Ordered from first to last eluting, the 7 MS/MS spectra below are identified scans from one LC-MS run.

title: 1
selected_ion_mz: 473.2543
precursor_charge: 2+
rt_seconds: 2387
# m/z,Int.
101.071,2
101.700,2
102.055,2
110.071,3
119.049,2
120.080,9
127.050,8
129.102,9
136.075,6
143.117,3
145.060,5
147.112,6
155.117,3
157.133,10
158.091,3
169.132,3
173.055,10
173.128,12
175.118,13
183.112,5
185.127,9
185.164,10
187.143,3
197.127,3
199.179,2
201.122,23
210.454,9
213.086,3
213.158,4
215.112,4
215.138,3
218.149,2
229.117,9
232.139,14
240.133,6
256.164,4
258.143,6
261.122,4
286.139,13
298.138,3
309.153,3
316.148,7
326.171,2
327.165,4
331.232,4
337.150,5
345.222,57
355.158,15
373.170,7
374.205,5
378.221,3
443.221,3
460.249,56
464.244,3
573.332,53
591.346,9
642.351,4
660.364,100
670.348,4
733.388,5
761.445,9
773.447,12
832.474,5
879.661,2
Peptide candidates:
* GDLSIDIGR [99%]
Peak assignments:
  145.06 a2+
  158.09 y1-NH3+
  173.06 b2+
  173.13 LS-CO internal
  175.12 y1+
  183.11 LS-H2O internal
  201.12 LS internal
  215.11 y2-NH3+
  229.12 DL internal
  232.14 y2+
  258.14 a3+
  286.14 b3+
  298.14 DLS-H2O internal
  316.15 DLS internal
  345.22 y3+
  355.16 b4-H2O+
  373.17 b4+
  378.22 y7-H2O++
  443.22 y4-NH3+
  460.25 y4+
  464.24 prec-H2O++
  573.33 y5+
  642.35 y6-H2O+
  660.36 y6+
  773.45 y7+

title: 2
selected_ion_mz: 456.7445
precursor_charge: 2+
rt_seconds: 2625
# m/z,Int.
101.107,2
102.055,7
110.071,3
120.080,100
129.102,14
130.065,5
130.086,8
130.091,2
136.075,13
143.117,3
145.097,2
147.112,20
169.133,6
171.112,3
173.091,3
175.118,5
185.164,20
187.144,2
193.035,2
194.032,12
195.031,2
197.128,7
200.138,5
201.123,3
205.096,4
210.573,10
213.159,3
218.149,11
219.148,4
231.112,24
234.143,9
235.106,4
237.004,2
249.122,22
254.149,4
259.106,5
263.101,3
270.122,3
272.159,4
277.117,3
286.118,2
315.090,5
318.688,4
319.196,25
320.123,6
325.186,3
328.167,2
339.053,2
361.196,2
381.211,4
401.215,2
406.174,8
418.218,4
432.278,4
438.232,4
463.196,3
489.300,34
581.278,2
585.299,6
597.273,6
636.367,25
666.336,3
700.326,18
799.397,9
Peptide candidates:
* IVDFGFSK [99%]
Peak assignments:
  101.11 imm K
  120.08 imm F
  129.10 y1-H2O+
  130.09 y1-NH3+
  147.11 y1+
  185.16 a2+
  213.16 b2+
  234.14 y2+
  320.12 DFG internal
  381.21 y3+
  438.23 y4+
  585.30 y5+
  700.33 y6+
  799.40 y7+

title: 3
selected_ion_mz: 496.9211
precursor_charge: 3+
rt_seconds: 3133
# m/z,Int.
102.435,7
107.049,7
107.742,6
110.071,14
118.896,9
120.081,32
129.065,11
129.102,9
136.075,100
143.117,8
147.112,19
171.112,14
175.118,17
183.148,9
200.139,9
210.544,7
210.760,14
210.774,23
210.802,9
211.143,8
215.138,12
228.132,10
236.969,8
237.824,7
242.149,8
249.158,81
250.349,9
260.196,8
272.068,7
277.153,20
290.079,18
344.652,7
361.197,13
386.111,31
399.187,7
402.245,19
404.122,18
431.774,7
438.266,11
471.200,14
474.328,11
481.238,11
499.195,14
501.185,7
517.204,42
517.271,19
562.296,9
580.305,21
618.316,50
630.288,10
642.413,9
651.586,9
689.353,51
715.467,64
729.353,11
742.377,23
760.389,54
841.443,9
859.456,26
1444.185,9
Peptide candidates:
* EC[Carbamidomethyl]NLIVAATDNIR [99%]
Peak assignments:
  175.12 y1+
  242.15 VAA internal
  272.07 b2-H2O+
  290.08 b2+
  386.11 b3-H2O+
  402.25 y3+
  404.12 b3+
  499.20 b4-H2O+
  517.20 b4+
  517.27 y4+
  618.32 y5+
  630.29 b5+
  689.35 y6+
  729.35 b6+
  742.38 y7-H2O+
  760.39 y7+
  841.44 y8-H2O+
  859.46 y8+

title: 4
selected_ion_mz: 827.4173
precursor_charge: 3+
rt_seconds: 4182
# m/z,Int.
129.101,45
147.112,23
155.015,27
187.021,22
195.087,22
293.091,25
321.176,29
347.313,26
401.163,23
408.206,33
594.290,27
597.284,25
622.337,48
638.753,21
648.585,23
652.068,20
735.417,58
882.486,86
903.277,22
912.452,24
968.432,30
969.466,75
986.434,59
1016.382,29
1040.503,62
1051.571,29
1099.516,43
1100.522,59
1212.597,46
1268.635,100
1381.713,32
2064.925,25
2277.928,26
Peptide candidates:
* DKPGPDSSTTIIGDDVFLTLSSSK [90%]
Peak assignments:
  129.10 y1-H2O+
  147.11 y1+
  321.18 y3+
  401.16 IGDD internal
  408.21 y4+
  622.34 y6+
  735.42 y7+
  882.49 y8+
  968.43 b10-H2O+
  986.43 b10+
  1099.52 b11+
  1212.60 b12+
  1268.64 y12+
  1381.71 y13+

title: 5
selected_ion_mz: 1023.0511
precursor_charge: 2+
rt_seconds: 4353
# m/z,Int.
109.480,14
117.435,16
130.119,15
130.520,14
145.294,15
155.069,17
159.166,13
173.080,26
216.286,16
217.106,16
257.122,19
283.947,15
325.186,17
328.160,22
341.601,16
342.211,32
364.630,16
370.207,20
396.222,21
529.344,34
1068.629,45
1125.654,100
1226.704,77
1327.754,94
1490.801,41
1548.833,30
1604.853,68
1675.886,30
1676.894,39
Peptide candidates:
* ALGGAAGGYTTGPSELIQILR [90%]
Peak assignments:
  257.12 GGAA internal
  342.21 a5+
  370.21 b5+
  529.34 y4+
  1068.63 y9+
  1125.65 y10+
  1226.70 y11+
  1327.75 y12+
  1490.80 y13+
  1604.85 y15+
  1675.89 y16+
  1676.89 y16+ isotope

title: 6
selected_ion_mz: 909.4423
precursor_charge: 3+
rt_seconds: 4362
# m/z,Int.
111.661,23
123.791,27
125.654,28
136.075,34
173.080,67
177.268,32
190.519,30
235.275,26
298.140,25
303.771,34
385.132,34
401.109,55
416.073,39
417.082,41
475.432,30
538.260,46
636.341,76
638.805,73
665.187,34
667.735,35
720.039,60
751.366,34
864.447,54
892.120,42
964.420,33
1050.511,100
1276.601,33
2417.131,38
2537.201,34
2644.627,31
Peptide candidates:
* HSLEAPEAEVNVAETVGELDGYLQR [90%]
Peak assignments:
  136.08 imm Y
  538.26 b5+
  636.34 y5+
  638.81 b12++
  751.37 y6+
  864.45 y7+
  964.42 b9+
  1050.51 y9+
  1276.60 b12+

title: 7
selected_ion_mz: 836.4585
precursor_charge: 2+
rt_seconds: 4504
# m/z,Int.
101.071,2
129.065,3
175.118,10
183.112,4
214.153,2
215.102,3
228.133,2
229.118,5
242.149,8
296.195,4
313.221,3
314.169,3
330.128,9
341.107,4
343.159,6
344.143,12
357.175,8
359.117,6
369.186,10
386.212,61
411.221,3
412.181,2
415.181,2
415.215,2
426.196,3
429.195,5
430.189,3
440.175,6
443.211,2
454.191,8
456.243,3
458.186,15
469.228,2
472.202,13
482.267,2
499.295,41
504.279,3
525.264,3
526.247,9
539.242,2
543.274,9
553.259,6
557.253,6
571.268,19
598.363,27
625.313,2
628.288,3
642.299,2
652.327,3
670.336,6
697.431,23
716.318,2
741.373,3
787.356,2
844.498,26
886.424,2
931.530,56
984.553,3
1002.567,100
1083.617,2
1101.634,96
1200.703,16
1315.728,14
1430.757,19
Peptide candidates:
* GAIDDVVASFVVLPNR [99%]
Peak assignments:
  101.07 a2+
  129.07 b2+
  175.12 y1+
  214.15 a3+
  215.10 DV internal
  229.12 ID internal
  242.15 b3+
  314.17 DVV internal
  330.13 DDV internal
  344.14 IDD internal
  357.18 b4+
  369.19 y3-NH3+
  386.21 y3+
  415.18 AIDD internal
  429.20 DDVV internal
  443.21 IDDV internal
  454.19 b5-H2O+
  472.20 b5+
  482.27 y4-NH3+
  499.30 y4+
  543.27 a6+
  553.26 b6-H2O+
  571.27 b6+
  598.36 y5+
  652.33 b7-H2O+
  670.34 b7+
  697.43 y6+
  741.37 b8+
  844.50 y7+
  931.53 y8+
  984.55 y9-H2O+
  1002.57 y9+
  1083.62 y10-H2O+
  1101.63 y10+
  1200.70 y11+
  1315.73 y12+
  1430.76 y13+

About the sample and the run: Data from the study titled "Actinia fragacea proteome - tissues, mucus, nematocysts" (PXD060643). The biological source of the sample is Actinia fragacea. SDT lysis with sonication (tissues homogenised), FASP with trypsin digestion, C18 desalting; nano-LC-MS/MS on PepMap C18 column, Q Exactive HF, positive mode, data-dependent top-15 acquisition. The sample: extract: SDT buffer protein extract, trypsin digest. The protease used was trypsin. Run on Q Exactive HF.